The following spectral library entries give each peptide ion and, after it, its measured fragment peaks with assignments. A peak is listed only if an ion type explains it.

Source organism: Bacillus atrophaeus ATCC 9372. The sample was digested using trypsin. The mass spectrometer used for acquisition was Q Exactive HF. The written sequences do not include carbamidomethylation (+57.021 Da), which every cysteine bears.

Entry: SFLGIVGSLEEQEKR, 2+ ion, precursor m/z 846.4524
120.081	30	F immonium
143.118	22	int LG-CO
171.112	38	int LG
175.119	93	y1
207.112	204	a2
235.107	282	b2
261.159	28	int FL
284.196	49	int LGI
303.212	81	y2
330.182	22	b3-H2O
348.190	86	b3
377.216	56	a4
387.148	22	int EEQ
387.201	176	b4-H2O
405.212	400	b4
490.303	162	a5
500.286	78	b5-H2O
518.297	151	b5
538.268	51	y9++
560.312	63	y4
587.806	152	y10++
589.366	25	a6
599.356	35	b6-H2O
617.364	34	b6
644.341	33	y11++
672.861	127	y12++
689.353	78	y5
729.403	160	y13++
818.398	142	y6
837.942	31	prec-NH3++
931.483	106	y7
1018.516	168	y8
1057.523	30	y9-H2O
1058.506	34	y9-NH3
1075.535	999	y9
1156.590	20	y10-H2O
1157.585	29	y10-NH3
1174.604	838	y10
1287.689	79	y11
1344.712	302	y12
ID confidence: 0.99

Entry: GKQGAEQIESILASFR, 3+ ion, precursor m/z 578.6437
120.081	108	F immonium
129.066	62	int GA
157.133	47	int LA-CO
173.129	113	int SI-CO
175.119	156	y1
185.128	38	int LA
186.123	167	b2
201.123	81	int SI
215.139	57	int IE-CO
240.096	64	int EQ-H2O
243.134	50	int IE
258.108	41	int EQ
305.160	54	y2-NH3
322.186	51	y2
350.176	38	b7++
386.167	60	int QGAE
392.191	47	y3-NH3
409.218	295	y3
425.216	37	b5-NH3
442.238	50	b5
463.232	38	y4-NH3
480.256	802	y4
553.275	56	b6-H2O
571.284	196	b6
576.315	38	y5-NH3
593.340	999	y5
681.330	67	b7-H2O
682.318	99	b7-NH3
699.342	243	b7
706.425	208	y6
793.456	652	y7
812.421	133	b8
904.487	95	y8-H2O
905.477	44	y8-NH3
922.497	362	y8
941.464	49	b9
1010.490	139	b10-H2O
1028.501	94	b10
1035.570	58	y9
1141.576	51	b11
ID confidence: 0.98

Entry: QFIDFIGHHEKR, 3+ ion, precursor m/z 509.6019
110.071	624	H immonium
120.081	668	F immonium
175.119	740	y1
195.088	133	int GH
248.138	126	a2
258.122	324	b2-H2O
285.161	340	y4++
303.213	528	y2
353.689	291	y5++
376.186	141	int FID
382.200	393	y6++
432.256	270	y3
438.742	414	y7++
486.228	325	b4-H2O
503.596	726	prec-H2O+++
512.279	570	y8++
569.314	804	y4
569.792	999	y9++
626.329	678	y10++
633.300	305	b5-H2O
706.366	192	y5
746.389	131	b6-H2O
763.394	771	y6
876.478	151	y7
ID confidence: 0.99

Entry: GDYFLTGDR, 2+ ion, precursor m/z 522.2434
74.060	24	T immonium
86.097	148	L/I immonium
88.040	47	D immonium
120.081	149	F immonium
136.075	999	Y immonium
145.060	32	a2
173.055	41	b2
175.119	180	y1
187.143	20	int LT-CO
215.139	22	int LT
233.163	29	int FL-CO
261.158	16	int FL
283.143	137	int YF-CO
290.146	18	y2
308.123	23	a3
311.138	70	int YF
318.106	24	b3-H2O
336.118	150	b3
347.166	127	y3
431.187	27	y4-NH3
448.214	452	y4
513.241	16	prec-H2O++
543.283	42	y5-H2O
544.275	25	y5-NH3
561.298	589	y5
690.349	24	y6-H2O
691.343	17	y6-NH3
708.365	322	y6
871.433	52	y7
ID confidence: 0.99